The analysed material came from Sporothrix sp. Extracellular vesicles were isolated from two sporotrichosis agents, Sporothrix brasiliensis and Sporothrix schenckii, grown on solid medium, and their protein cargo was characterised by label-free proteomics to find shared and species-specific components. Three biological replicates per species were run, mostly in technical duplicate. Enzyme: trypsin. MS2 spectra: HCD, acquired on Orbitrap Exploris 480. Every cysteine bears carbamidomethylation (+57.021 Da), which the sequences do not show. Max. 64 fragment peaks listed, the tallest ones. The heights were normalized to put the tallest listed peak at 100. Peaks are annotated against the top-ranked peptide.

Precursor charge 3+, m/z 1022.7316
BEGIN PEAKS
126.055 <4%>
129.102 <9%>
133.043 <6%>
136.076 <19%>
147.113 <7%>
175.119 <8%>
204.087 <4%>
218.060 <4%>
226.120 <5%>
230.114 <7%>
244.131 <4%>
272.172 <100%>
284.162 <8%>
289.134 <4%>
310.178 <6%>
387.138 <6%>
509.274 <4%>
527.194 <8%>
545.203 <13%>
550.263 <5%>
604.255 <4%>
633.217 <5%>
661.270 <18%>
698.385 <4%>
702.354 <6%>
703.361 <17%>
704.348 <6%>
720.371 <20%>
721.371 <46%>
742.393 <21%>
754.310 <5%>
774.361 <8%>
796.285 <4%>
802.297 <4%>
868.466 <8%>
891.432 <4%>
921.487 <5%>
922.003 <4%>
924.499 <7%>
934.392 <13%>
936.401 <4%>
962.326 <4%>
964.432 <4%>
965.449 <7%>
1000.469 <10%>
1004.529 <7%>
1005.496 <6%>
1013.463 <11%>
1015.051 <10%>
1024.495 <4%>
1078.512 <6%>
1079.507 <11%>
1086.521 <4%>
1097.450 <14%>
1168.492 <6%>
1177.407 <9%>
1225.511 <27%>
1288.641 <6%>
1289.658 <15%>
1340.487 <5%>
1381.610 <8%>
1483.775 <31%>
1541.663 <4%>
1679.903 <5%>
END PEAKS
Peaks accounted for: 175.119 -> y1+, 272.172 -> y2+, 604.255 -> y5+, 661.270 -> y6+, 774.361 -> y7+, 934.392 -> y8+, 1097.450 -> y9+, 1168.492 -> y10+, 1225.511 -> y11+, 1381.610 -> y13+, 387.138 -> b3+, 545.203 -> b5+, 802.297 -> b7+, 962.326 -> b8+, 1177.407 -> b10+, 1340.487 -> b11+, 936.401 -> y17-H2O++, 527.194 -> b5-H2O+, 133.043 -> a1+, 218.060 -> CG internal, 633.217 -> PCCSQ internal, 136.076 -> imm. Y
Candidates, best first:
* CPESAPCCSQYGQCGVGAYCLGGCDPR: 99%
Chemical formula: C121H184N38O44S6 | Monoisotopic mass: 3065.1653 Da | Bond coverage: 16 of 26 | Precursor neutral mass: 3065.173 Da